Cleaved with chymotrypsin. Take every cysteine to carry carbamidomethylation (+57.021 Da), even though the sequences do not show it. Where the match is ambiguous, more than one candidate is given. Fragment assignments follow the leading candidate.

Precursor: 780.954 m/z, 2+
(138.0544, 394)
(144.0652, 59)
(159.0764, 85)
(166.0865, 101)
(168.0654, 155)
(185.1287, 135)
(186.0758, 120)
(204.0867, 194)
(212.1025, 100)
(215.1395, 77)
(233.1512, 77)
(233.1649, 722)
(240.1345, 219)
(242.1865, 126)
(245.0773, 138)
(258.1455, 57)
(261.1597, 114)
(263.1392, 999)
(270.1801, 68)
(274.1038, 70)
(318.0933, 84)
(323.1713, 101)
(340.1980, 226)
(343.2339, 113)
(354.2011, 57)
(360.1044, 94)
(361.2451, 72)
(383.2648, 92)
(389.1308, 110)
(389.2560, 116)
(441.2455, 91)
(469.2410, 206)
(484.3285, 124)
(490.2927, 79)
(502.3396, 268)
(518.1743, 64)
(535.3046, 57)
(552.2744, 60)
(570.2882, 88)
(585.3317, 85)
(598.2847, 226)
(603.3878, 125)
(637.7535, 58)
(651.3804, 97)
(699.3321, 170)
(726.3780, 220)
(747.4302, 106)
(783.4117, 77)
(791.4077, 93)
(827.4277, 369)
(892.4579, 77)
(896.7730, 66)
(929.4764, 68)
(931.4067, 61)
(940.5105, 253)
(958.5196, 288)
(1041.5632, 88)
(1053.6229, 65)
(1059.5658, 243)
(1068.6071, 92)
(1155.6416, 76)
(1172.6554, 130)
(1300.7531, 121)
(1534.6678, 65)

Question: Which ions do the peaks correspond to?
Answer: [(233.1512, "y2"), (361.2451, "y3"), (490.2927, "y4"), (747.4302, "y6"), (958.5196, "y8"), (1059.5658, "y9"), (1172.6554, "y10"), (1300.7531, "y11"), (261.1597, "b2"), (389.2560, "b3"), (502.3396, "b4"), (603.3878, "b5"), (215.1395, "y2-H2O"), (343.2339, "y3-H2O"), (940.5105, "y8-H2O"), (1041.5632, "y9-H2O"), (1155.6416, "y10-NH3"), (484.3285, "b4-H2O"), (1053.6229, "b9-H2O"), (233.1649, "a2"), (340.1980, "PNK internal"), (441.2455, "TPNK internal"), (469.2410, "PNKE internal"), (598.2847, "PNKEE internal"), (726.3780, "PNKEEK internal")]

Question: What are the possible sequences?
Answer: FIKITPNKEEKTL
ID confidence: very strong, 99%